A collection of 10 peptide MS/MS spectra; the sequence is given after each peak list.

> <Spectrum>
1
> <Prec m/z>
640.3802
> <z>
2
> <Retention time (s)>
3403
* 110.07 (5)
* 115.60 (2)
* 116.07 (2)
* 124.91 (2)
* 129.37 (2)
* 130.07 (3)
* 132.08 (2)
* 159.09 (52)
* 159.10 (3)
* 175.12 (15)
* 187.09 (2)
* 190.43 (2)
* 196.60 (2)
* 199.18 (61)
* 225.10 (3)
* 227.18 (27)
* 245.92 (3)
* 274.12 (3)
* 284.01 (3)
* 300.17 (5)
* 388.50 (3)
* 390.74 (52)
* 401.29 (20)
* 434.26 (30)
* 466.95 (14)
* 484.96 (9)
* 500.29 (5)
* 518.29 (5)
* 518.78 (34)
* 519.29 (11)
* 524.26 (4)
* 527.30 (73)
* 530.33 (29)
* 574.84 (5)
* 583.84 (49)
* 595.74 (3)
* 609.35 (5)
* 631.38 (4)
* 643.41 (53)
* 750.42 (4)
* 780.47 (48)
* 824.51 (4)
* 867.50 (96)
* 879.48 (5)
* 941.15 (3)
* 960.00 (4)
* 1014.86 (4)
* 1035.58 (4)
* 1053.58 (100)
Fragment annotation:
y1 +R: 175.12
y3 +LL: 401.29
y4 +E: 530.33
y5 +L: 643.41
y6 +H: 780.47
y6(2+): 390.74
y7 +S: 867.50
y7(2+): 434.26
y8 +W: 1053.58
y8(2+): 527.30
y9(2+) +L: 583.84
b2 +IL: 227.18
b4 +WS: 500.29
b6 +HL: 750.42
b7 +E: 879.48
y8-H2O: 1035.58
y8-H2O(2+): 518.29
y8-NH3(2+): 518.78
y9-H2O(2+): 574.84
a2: 199.18
precursor-H2O(2+): 631.38
int. SH: 225.10
int. WS: 274.12
int. LW: 300.17
int. LWSH: 524.26
Imm-H: 110.07
Imm-W: 159.09
Hits:
1) ILWSHLELLR	99%
Bonds covered: 8 of 9
Protein match: GA-binding protein alpha chain (GABPA, Q06546)
Organism: Homo sapiens
Residues the ladder does not order: none

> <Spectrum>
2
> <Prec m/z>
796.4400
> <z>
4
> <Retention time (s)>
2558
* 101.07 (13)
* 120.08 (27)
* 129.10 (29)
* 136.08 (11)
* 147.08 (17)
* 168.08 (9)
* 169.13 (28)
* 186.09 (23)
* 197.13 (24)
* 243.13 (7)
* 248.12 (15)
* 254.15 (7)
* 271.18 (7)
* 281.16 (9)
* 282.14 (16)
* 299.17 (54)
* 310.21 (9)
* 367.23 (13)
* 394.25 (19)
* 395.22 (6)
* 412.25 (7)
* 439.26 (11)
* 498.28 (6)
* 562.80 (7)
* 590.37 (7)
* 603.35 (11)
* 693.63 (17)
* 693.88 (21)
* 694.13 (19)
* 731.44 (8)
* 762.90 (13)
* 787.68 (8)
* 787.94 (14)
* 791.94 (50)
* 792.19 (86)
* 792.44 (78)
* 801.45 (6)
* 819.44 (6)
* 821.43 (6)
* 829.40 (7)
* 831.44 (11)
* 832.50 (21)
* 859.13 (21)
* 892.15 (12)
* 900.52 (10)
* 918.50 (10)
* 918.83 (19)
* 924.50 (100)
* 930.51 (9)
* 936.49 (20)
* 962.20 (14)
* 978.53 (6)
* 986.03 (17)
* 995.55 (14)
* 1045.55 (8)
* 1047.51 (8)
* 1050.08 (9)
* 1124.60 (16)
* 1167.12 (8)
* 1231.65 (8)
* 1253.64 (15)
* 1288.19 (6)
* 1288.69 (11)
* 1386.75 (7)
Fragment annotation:
y1 +Q: 147.08
y2 +T: 248.12
y5 +KLN: 603.35
y6 +K: 731.44
y8 +YT: 995.55
y8(2+): 498.28
y9 +E: 1124.60
y9(2+): 562.80
y10 +E: 1253.64
y13(2+) +SAL: 762.90
y14(2+) +L: 819.44
y16(2+) +SF: 936.49
y17(2+) +V: 986.03
y18(2+) +K: 1050.08
y20(2+) +SF: 1167.12
y21(2+) +E: 1231.65
y21(3+): 821.43
y22(2+) +L: 1288.19
y22(3+): 859.13
y23(3+) +V: 892.15
y24(3+) +P: 924.50
y25(3+) +L: 962.20
b2 +QG: 186.09
b3 +L: 299.17
b4 +L: 412.25
y8-NH3: 978.53
b2-H2O: 168.08
b3-H2O: 281.16
b3-NH3: 282.14
b4-H2O: 394.25
b6-H2O: 590.37
a1: 101.07
a3: 271.18
precursor-H2O(4+): 791.94
precursor-NH3(4+): 792.19
int. PV-CO: 169.13
int. PV: 197.13
int. LE: 243.13
int. LPV: 310.21
int. PVLE: 439.26
Imm-F: 120.08
Imm-Y: 136.08
precursor-NH3(4+) M+1: 792.44
y22(2+) M+1: 1288.69
Hits:
1) QGLLPVLESFKVSFLSALEEYTKKLNTQ	99%
Bonds covered: 19 of 27
Protein match: Apolipoprotein A-I (APOA1, P02647)
Organism: Homo sapiens
Residues the ladder does not order: Q1-G2, S9-F10, S13-F14, S16-L18, Y21-T22, K24-N26

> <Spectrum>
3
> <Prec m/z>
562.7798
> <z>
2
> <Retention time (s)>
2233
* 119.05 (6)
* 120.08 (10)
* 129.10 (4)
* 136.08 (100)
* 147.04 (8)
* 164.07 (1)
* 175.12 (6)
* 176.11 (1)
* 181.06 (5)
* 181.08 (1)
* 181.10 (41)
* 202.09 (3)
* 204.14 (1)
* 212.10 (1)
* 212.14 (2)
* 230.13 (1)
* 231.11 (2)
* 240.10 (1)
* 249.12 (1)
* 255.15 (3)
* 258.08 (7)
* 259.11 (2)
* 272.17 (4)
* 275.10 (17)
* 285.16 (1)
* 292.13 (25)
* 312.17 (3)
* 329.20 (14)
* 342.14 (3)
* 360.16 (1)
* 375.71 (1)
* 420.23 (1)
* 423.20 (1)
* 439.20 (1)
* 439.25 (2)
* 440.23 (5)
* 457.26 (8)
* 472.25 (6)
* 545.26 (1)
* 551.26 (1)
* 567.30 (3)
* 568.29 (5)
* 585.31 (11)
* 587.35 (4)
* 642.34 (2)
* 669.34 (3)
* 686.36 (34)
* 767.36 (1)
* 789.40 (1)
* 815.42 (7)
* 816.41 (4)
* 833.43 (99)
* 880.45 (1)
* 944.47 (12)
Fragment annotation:
y1 +R: 175.12
y2 +P: 272.17
y3 +G: 329.20
y4 +Q: 457.26
y5 +Q: 585.31
y6 +T: 686.36
y7 +F: 833.43
b2 +YQ: 292.13
b3 +F: 439.20
y2-NH3: 255.15
y3-NH3: 312.17
y4-NH3: 440.23
y5-NH3: 568.29
y7-H2O: 815.42
y7-NH3: 816.41
y8-NH3: 944.47
y8-H2O(2+): 472.25
b2-NH3: 275.10
int. FT-H2O: 231.11
int. FT: 249.12
Imm-F: 120.08
Imm-Y: 136.08
Hits:
1) YQFTQQGPR	99%
Bonds covered: 7 of 8
Protein match: Tropomodulin-3 (TMOD3, Q9NYL9)
Organism: Homo sapiens
Residues the ladder does not order: Y1-Q2

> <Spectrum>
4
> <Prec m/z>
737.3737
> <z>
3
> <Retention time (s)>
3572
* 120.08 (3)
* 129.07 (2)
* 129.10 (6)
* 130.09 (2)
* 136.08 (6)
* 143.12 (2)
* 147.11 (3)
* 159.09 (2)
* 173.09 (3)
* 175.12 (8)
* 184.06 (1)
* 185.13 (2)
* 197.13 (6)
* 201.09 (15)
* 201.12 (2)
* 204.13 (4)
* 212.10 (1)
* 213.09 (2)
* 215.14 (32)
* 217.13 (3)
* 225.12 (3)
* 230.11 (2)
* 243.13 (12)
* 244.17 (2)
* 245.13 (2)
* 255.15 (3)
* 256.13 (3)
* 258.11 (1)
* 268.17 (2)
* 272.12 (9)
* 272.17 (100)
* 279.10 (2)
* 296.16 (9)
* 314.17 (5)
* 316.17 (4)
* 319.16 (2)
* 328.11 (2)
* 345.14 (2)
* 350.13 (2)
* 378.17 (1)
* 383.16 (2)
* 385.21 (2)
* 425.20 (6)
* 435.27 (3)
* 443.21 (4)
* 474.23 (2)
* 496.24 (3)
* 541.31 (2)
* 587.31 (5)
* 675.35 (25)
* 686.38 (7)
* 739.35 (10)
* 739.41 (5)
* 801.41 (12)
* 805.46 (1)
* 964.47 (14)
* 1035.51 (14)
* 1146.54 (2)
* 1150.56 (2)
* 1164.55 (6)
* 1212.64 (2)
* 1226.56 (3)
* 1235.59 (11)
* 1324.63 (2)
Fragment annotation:
y1 +R: 175.12
y2 +P: 272.17
y4 +SD: 474.23
y5 +L: 587.31
y6 +V: 686.38
y7 +D: 801.41
y8 +Y: 964.47
y9 +A: 1035.51
y10 +E: 1164.55
y11 +A: 1235.59
b2 +AE: 201.09
y2-NH3: 255.15
y10-H2O: 1146.54
a2: 173.09
int. IA: 185.13
int. LS: 201.12
int. DP: 213.09
int. EI-CO: 215.14
int. EI-H2O: 225.12
int. EI: 243.13
int. AEA: 272.12
int. YD: 279.10
int. EIA-H2O: 296.16
int. EIA: 314.17
int. AYD: 350.13
int. YDV: 378.17
int. IAEA: 385.21
int. EIAE: 443.21
Imm-F: 120.08
Imm-Y: 136.08
Hits:
1) AEEKFKEIAEAYDVLSDPR	99%
Bonds covered: 11 of 18
Protein match: DnaJ homolog subfamily B member 1 (DNAJB1, P25685)
Organism: Homo sapiens
Residues the ladder does not order: A1-E2, E3-I8, S16-D17

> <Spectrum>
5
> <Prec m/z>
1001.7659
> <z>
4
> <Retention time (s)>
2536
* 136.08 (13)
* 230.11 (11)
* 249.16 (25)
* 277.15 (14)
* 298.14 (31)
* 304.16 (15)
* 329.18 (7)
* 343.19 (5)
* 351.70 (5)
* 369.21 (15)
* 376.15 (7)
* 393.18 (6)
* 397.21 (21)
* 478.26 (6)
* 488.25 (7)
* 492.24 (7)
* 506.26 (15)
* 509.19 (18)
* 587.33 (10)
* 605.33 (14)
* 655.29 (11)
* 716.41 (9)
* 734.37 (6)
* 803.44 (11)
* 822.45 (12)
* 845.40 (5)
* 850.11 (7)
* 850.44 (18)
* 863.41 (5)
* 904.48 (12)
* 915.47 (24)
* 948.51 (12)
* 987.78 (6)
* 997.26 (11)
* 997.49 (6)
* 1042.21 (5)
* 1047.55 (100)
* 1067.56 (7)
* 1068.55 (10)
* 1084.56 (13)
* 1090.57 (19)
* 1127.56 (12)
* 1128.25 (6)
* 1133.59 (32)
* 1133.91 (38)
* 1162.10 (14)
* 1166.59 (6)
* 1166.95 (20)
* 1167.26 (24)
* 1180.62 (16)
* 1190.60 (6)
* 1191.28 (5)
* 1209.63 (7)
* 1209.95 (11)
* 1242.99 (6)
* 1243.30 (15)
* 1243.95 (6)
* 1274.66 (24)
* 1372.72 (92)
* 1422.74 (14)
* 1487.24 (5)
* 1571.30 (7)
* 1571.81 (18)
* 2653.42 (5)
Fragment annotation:
y7: 716.41
y8 +S: 803.44
y9 +T: 904.48
y10 +Y: 1067.56
y11 +I: 1180.62
y23(2+): 1274.66
y23(3+): 850.11
y25(2+) +PV: 1372.72
y25(3+): 915.47
y26(3+) +V: 948.51
y29(3+) +PAE: 1047.55
y30(3+) +E: 1090.57
y31(3+) +E: 1133.59
y32(3+) +V: 1166.59
y35(3+) +TGA: 1242.99
b2 +IY: 277.15
b5 +TGA: 506.26
b6 +V: 605.33
b7 +E: 734.37
b8 +E: 863.41
b5-H2O: 488.25
b6-H2O: 587.33
b8-H2O: 845.40
a2: 249.16
a5: 478.26
precursor-NH3(4+): 997.26
int. TGA: 230.11
int. EPA: 298.14
int. TGAV: 329.18
int. YTGA: 393.18
int. PAEV: 397.21
Imm-Y: 136.08
y23(3+) M+1: 850.44
Hits:
1) IYTGAVEEPAEVPVPEQGWRNKGAMIIYTSGTTGRPK as its M+1 isotope	90%
Bonds covered: 13 of 36
Protein match: Malonate--CoA ligase ACSF3, mitochondrial (ACSF3, Q4G176)
Organism: Homo sapiens
Residues the ladder does not order: I1-Y2, T3-A5, P9-E11, P13-V14, P15-I26, G31-K37

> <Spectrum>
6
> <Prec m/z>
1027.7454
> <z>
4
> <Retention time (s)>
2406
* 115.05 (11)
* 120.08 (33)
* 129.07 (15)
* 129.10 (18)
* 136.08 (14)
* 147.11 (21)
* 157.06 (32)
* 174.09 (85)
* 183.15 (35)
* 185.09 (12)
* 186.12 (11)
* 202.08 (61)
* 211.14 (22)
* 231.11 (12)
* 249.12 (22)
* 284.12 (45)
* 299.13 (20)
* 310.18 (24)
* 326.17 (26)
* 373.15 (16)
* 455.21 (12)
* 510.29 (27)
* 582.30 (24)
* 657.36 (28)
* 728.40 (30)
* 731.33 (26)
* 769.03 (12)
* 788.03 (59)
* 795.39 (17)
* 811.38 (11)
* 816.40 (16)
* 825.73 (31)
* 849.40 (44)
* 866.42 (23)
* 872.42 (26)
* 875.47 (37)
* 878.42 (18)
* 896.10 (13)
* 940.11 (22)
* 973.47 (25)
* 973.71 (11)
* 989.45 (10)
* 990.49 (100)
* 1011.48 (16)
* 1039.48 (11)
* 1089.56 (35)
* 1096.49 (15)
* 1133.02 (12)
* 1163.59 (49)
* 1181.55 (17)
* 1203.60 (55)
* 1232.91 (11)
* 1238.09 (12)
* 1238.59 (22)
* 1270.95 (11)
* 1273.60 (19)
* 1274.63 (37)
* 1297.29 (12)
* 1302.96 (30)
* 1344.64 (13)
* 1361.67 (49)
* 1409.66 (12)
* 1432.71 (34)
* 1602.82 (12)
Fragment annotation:
y1 +K: 147.11
y2 +Y: 310.18
y4 +SL: 510.29
y5 +F: 657.36
y6 +A: 728.40
y7 +F: 875.47
y8 +D: 990.49
y9 +V: 1089.56
y10 +N: 1203.60
y11 +A: 1274.63
y12 +S: 1361.67
y13 +A: 1432.71
y15 +GL: 1602.82
y33(3+): 1232.91
y35(3+) +PL: 1302.96
b2 +NS: 202.08
b3 +P: 299.13
y1-H2O: 129.10
y8-NH3: 973.47
y12-NH3: 1344.64
a2: 174.09
int. PL-CO: 183.15
int. SP: 185.09
int. PL: 211.14
int. PLD: 326.17
int. PLDE: 455.21
Imm-F: 120.08
Imm-Y: 136.08
Hits:
1) NSPLDEENLTQENQDRGTHVDLGLASANVDFAFSLYK	90%
Bonds covered: 16 of 36
Protein match: Alpha-1-antichymotrypsin (SERPINA3, P01011)
Organism: Homo sapiens
Residues the ladder does not order: N1-S2, D5-L22, G23-L24, S34-L35

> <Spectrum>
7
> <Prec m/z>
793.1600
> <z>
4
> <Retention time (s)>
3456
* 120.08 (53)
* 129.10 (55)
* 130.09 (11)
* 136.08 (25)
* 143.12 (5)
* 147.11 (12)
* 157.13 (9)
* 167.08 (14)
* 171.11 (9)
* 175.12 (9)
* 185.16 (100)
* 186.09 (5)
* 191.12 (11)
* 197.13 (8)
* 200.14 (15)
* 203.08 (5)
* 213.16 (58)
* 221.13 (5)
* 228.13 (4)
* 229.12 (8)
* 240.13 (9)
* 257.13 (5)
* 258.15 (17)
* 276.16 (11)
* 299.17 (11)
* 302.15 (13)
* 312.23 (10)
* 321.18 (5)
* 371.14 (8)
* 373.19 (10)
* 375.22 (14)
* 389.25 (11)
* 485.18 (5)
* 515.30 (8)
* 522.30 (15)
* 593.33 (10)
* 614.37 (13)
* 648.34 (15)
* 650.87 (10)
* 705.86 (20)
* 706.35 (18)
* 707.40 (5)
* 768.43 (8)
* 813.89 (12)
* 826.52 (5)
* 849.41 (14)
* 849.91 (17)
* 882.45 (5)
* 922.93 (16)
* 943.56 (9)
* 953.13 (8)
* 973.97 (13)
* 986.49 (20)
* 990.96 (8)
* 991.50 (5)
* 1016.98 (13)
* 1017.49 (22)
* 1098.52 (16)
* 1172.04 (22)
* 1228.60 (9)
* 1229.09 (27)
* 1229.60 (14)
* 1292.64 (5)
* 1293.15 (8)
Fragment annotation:
y1 +K: 147.11
y2 +E: 276.16
y3 +V: 375.22
y4 +F: 522.30
y5 +A: 593.33
y8 +GMT: 882.45
y11(2+) +RKE: 648.34
y12(2+) +D: 705.86
y14(2+) +TD: 813.89
y15(2+) +A: 849.41
y16(2+) +F: 922.93
y18(2+) +ST: 1016.98
y19(2+) +Y: 1098.52
y20(2+) +F: 1172.04
y21(2+) +L: 1228.60
y22(2+) +K: 1292.64
y1-H2O: 129.10
y1-NH3: 130.09
y2-H2O: 258.15
b21-H2O(2+): 1229.60
Imm-F: 120.08
Imm-Y: 136.08
y15(2+) M+1: 849.91
y22(2+) M+1: 1293.15
Hits:
1) SKLEKKLFYSTFATDDRKEGMTAFVEK	99%
Bonds covered: 16 of 26
Protein match: Enoyl-CoA hydratase, mitochondrial (ECHS1, P30084)
Organism: Homo sapiens
Residues the ladder does not order: S1-K5, S10-T11, T14-D15, R17-E19, G20-T22

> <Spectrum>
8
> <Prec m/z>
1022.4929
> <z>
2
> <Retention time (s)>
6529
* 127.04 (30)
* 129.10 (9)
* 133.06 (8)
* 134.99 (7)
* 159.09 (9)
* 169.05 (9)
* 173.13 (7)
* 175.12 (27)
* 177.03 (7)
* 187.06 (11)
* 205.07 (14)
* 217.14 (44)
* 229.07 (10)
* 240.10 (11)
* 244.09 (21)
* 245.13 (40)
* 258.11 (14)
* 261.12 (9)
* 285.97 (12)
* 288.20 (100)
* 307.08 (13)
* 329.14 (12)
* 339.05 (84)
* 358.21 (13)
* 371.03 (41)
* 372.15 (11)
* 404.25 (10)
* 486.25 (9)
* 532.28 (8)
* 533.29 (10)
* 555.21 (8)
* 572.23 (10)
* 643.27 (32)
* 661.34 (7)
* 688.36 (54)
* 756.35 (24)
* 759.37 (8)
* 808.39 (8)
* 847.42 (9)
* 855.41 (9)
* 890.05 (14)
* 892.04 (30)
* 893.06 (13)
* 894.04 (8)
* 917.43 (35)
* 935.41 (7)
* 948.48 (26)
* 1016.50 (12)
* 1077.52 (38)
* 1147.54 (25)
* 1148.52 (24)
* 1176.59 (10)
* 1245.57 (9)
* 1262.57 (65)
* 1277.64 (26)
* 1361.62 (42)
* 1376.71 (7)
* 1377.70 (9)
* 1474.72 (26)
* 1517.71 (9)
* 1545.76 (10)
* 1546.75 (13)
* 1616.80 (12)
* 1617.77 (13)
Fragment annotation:
y1 +R: 175.12
y2 +L: 288.20
y4 +ED: 532.28
y6 +GV: 688.36
y8 +ND: 917.43
y9 +V: 1016.50
y10 +M: 1147.54
y11 +D: 1262.57
y12 +V: 1361.62
y13 +L: 1474.72
y14 +A: 1545.76
y15 +A: 1616.80
int. QEA: 329.14
y14 M+1: 1546.75
Hits:
1) (ac)-QQEAALVDMVNDGVEDLR	90%
Bonds covered: 12 of 17
Protein match: Glutathione S-transferase P (GSTP1, P09211)
Organism: Homo sapiens
Residues the ladder does not order: Q1-E3, N11-D12, G13-V14, E15-D16

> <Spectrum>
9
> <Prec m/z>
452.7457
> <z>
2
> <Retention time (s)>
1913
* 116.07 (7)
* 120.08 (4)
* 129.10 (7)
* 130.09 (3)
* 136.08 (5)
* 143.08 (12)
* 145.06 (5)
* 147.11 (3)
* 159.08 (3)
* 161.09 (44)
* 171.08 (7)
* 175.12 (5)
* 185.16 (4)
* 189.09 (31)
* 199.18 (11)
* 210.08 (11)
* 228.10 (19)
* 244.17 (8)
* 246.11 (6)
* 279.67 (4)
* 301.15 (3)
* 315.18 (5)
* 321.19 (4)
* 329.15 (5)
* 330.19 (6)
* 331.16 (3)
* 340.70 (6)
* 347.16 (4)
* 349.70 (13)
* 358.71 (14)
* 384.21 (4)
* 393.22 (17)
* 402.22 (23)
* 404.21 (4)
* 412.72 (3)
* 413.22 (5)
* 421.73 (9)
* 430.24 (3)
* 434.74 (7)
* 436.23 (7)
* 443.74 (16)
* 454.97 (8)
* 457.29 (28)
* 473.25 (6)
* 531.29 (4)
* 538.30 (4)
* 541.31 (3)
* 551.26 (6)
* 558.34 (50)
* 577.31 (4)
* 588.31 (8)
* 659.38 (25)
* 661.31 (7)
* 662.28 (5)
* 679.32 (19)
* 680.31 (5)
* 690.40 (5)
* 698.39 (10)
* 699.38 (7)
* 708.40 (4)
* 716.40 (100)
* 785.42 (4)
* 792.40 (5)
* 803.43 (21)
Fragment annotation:
y1 +K: 147.11
y2 +P: 244.17
y4 +GR: 457.29
y5 +T: 558.34
y5(2+): 279.67
y6 +T: 659.38
y6(2+): 330.19
y7 +G: 716.40
y7(2+): 358.71
y8 +S: 803.43
y8(2+): 402.22
b2 +TS: 189.09
b3 +G: 246.11
b4 +T: 347.16
y1-H2O: 129.10
y1-NH3: 130.09
y5-NH3: 541.31
y6-H2O(2+): 321.19
y7-H2O: 698.39
y7-NH3: 699.38
y7-H2O(2+): 349.70
y8-H2O: 785.42
y8-H2O(2+): 393.22
b2-H2O: 171.08
b3-H2O: 228.10
b4-H2O: 329.15
a2: 161.09
precursor-H2O(2+): 443.74
int. SG: 145.06
int. GT: 159.08
int. TGR: 315.18
Hits:
1) TSGTTGRPK	99%
Bonds covered: 7 of 8
Protein match: Malonate--CoA ligase ACSF3, mitochondrial (ACSF3, Q4G176)
Organism: Homo sapiens
Residues the ladder does not order: G6-R7

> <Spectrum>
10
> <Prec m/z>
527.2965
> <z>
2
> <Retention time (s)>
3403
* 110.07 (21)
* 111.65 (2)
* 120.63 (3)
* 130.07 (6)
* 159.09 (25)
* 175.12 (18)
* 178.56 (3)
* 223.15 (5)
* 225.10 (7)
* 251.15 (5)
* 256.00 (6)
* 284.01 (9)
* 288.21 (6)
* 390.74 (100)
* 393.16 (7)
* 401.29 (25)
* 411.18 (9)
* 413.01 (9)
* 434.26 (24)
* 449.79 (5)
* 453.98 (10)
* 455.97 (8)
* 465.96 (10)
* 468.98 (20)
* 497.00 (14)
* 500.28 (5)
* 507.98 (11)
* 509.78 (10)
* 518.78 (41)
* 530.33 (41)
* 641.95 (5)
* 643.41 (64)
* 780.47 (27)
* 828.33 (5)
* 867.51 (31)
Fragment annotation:
y1 +R: 175.12
y2 +L: 288.21
y3 +L: 401.29
y4 +E: 530.33
y5 +L: 643.41
y6 +H: 780.47
y6(2+): 390.74
y7 +S: 867.51
y7(2+): 434.26
b3 +WSH: 411.18
b3-H2O: 393.16
precursor-NH3(2+): 518.78
int. HL-CO: 223.15
int. SH: 225.10
int. HL: 251.15
Imm-H: 110.07
Imm-W: 159.09
Hits:
1) WSHLELLR	99%
Bonds covered: 7 of 7
Protein match: GA-binding protein alpha chain (GABPA, Q06546)
Organism: Homo sapiens
Residues the ladder does not order: none

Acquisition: Sample source (organism): Homo sapiens. The data were collected using HCD fragmentation.